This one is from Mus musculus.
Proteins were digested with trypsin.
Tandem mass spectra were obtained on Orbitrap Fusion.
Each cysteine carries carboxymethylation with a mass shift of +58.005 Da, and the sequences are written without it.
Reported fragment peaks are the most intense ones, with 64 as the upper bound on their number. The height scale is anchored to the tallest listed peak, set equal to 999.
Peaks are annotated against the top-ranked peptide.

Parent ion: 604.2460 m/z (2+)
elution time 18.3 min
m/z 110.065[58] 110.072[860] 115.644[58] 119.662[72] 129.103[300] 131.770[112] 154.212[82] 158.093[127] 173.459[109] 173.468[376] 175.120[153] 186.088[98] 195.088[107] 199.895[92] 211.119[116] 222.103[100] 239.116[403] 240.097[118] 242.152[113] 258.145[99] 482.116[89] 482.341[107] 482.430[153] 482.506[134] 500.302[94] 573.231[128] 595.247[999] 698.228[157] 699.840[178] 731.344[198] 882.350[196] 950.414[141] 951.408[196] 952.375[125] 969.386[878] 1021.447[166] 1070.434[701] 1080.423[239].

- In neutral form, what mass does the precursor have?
  1206.477 Da; that is (m/z − 1.00728) times 2.

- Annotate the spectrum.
  175.12,y1 +R
698.23,y5
882.35,y7 +AL
969.39,y8 +S
1070.43,y9 +T
239.12,b2 +HT
158.09,y1-NH3
211.12,a2
595.25,p-H2O(2+)
110.07,H immonium

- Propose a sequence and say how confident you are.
  HTSALCNSCR
Conf.: firm, 99%

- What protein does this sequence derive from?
  Talin-1 (Tln1, P26039), residues 1501 to 1510.

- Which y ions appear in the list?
  y1, y5, y7, y8 and y9.